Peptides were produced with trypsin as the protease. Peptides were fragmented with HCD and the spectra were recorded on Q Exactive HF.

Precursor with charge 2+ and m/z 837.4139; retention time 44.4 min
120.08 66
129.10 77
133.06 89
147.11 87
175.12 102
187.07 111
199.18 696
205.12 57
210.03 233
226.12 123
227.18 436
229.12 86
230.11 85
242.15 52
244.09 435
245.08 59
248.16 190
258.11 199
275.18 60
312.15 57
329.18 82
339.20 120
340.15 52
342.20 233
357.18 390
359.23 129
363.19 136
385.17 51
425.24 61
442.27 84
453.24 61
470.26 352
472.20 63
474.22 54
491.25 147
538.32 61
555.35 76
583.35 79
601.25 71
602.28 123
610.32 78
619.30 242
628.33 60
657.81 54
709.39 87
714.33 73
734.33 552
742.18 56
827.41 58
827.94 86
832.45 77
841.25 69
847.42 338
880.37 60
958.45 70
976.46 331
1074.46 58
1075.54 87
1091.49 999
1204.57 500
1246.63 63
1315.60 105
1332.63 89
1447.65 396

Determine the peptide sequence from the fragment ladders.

The precursor m/z of 837.4139 at charge 2+ translates to a neutral mass of 1672.813 Da.

The y ions, taken from the C-terminus, build up from water plus a proton (19.018):
y1 147.11: +128.09 = K
y2 248.16: +101.05 = T
y3 363.19: +115.03 = D
y4 491.25: +128.06 = Q
y5 619.30: +128.05 = Q
y6 734.33: +115.03 = D
y7 847.42: +113.09 = L/I
y8 976.46: +129.04 = E
y9 1091.49: +115.03 = D
y10 1204.57: +113.08 = L/I
y11 1332.63: +128.06 = Q
y12 1447.65: +115.02 = D
Step from the last y ion to MH+: 226.17 = a gap consistent with L/I + L/I

b ladder, starting at 1.007 for a proton, read from the N-terminus:
b2 227.18: +226.17 = a gap consistent with L/I + L/I
b3 342.20: +115.02 = D
b4 470.26: +128.06 = Q
b5 583.35: +113.09 = L/I
b7 827.41: +244.06 = a gap that may be D + E (this step gives no order)

Partial sequence: <gap 226.17>DQLDELDQQDTK. Mass does not tell L from I, so L stands for either.

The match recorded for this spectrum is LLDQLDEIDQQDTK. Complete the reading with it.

226.17 = LL (calculated 226.168)
The peptide's calculated mass is 1672.816 Da.

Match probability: 99%
Peaks accounted for: y1-18 129.10 | y1 147.11 | a2 199.18 | b2 227.18 | LD internal 229.12 | QL internal 242.15 | DQ internal 244.09 | DE internal 245.08 | y2 248.16 | b3 342.20 | LDQ internal 357.18 | y3 363.19 | a4 442.27 | b4-17 453.24 | b4 470.26 | DQLD internal 472.20 | y4-17 474.22 | y4 491.25 | a5 555.35 | b5 583.35 | y5-17 602.28 | y5 619.30 | y11-18^2 657.81 | y6 734.33 | b7 827.41 | y7 847.42 | y8-18 958.45 | y8 976.46 | y9-17 1074.46 | y9 1091.49 | y10 1204.57 | y11-17 1315.60 | y11 1332.63 | y12 1447.65